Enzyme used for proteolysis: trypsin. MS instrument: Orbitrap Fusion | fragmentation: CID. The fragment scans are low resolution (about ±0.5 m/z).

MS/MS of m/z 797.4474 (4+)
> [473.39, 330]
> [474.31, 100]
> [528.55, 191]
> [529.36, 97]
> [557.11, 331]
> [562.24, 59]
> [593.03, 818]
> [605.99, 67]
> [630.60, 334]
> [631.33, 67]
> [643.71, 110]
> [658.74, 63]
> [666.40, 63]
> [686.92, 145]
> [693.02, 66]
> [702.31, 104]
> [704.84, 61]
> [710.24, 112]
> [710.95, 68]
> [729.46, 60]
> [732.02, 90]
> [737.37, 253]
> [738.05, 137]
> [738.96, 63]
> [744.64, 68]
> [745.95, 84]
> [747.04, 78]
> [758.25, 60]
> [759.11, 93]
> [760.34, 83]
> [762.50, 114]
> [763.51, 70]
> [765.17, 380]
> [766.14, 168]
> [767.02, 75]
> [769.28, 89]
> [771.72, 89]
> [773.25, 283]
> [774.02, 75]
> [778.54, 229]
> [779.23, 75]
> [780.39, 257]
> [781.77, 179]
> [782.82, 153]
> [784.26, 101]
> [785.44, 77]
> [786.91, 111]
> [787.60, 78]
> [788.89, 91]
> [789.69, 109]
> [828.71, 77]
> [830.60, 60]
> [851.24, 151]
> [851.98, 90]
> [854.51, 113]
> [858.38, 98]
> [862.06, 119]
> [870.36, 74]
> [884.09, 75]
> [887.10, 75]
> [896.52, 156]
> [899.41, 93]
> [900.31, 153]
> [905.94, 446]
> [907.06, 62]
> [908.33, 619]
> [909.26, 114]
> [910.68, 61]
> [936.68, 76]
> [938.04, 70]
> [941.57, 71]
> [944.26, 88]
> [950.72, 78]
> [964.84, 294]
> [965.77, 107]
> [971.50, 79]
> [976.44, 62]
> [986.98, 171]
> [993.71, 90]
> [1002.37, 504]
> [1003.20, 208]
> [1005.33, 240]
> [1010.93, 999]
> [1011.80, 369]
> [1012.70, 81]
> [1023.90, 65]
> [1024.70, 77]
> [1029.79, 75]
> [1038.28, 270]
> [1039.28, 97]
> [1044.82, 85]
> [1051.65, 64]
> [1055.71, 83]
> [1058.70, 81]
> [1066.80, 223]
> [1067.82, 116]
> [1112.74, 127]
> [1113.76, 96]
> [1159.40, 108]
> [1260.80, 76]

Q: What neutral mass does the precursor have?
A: The calculation (m/z − 1.00728) × 4 returns 3185.760 Da.

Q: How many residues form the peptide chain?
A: 22 residues long.

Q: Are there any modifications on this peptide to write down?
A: Yes, record a TMT 6/10/11-plex tag on the N-terminus, a TMT 6/10/11-plex tag on K20 and a TMT 6/10/11-plex tag on K22.

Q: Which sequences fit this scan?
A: [+229.1629]-QTQQRPTDMSALNNLFGPQK[+229.1629]PK[+229.1629]
Posterior probability: 0.99

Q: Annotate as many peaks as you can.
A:
473.39 → y2
474.31 → y2 iso1
528.55 → y5++
557.11 → y6++
593.03 → b8++
630.60 → y7++
737.37 → b11++
830.60 → y3
851.24 → b13++
854.51 → b5-NH3
905.94 → b20+++
908.33 → b14++
936.68 → y13++
964.84 → b15++
1002.37 → y14++
1038.28 → b16++
1055.71 → y5
1066.80 → b17++
1112.74 → y6
1113.76 → y6 iso1

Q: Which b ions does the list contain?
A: b8, b11, b13, b14, b15, b16, b17 and b20.

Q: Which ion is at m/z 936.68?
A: m/z 936.68: y13++, the last 13 residues (SALNNLFGPQKPK), charge 2+.

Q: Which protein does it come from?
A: SCY1-like protein 2 (SCYL2, Q6P3W7), residues 829 to 850.